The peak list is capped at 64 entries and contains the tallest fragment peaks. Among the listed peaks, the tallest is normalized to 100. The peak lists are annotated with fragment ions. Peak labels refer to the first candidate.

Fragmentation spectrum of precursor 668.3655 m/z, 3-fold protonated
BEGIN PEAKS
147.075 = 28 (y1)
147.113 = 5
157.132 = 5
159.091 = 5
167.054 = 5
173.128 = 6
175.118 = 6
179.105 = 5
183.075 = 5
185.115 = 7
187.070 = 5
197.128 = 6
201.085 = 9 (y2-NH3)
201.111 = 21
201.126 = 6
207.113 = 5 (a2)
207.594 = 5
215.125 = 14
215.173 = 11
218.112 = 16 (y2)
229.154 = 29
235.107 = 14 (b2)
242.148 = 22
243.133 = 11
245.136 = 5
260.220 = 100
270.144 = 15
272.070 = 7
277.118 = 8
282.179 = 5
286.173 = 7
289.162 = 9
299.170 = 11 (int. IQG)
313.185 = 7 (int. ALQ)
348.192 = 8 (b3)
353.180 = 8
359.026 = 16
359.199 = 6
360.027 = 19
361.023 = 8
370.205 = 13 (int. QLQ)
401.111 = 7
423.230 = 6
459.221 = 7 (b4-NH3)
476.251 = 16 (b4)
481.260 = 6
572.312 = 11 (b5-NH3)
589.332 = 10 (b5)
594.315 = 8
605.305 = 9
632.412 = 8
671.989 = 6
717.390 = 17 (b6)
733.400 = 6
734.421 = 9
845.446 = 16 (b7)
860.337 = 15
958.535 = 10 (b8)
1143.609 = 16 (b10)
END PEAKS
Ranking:
1. YALQLQQIQGLISSIEAQ (confident)
Share of listed intensity explained: 31% | Bond coverage: 10 of 17 | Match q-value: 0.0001 | Source protein: Keratin, type I cytoskeletal 13 (KRT13, P13646) | Location: 356-373 | Precursor neutral mass: 2002.075 Da

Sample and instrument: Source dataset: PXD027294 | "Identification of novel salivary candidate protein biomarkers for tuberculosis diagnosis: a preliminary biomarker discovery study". The sample was obtained from Homo sapiens. Sample conditions: material: saliva. The peptides result from digestion with trypsin. Fragmentation by HCD; spectra measured on Q Exactive.